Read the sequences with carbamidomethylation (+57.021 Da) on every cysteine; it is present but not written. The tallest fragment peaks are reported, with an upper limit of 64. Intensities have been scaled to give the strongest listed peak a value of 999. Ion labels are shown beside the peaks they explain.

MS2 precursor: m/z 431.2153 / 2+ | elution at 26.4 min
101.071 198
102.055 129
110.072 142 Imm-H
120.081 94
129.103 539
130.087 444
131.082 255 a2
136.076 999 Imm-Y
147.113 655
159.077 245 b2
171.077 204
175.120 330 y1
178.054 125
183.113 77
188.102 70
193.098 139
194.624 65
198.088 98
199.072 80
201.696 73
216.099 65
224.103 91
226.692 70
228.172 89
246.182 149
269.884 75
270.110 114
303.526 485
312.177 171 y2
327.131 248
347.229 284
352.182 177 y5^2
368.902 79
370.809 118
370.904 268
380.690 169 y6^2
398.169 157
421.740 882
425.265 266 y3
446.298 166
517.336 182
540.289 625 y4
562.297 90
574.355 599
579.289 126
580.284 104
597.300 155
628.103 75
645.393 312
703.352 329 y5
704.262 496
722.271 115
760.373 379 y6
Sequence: TGYDLHR (prob. 99%)
Modifications: none | Mass error: +2.3 ppm | Cleavages seen: 6 of 6 | Protein: DNA polymerase I (polA, A0ABT6TJW2) | Position in protein: 393-399

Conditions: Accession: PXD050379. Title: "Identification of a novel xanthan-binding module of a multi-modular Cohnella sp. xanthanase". The sample is from Cohnella sp. Culture supernatants in LDS buffer, short NuPAGE run, in-gel trypsin digestion; nanoLC C18 110 min gradient on Q Exactive HF-X, positive DDA HCD; MaxQuant LFQ. Recorded for this sample: strain: 56 VKM B-36720; genome: JAZDQE000000000; material: culture supernatant (secretome); extract: in-gel tryptic digest. The digesting enzyme was trypsin. Fragmented using HCD.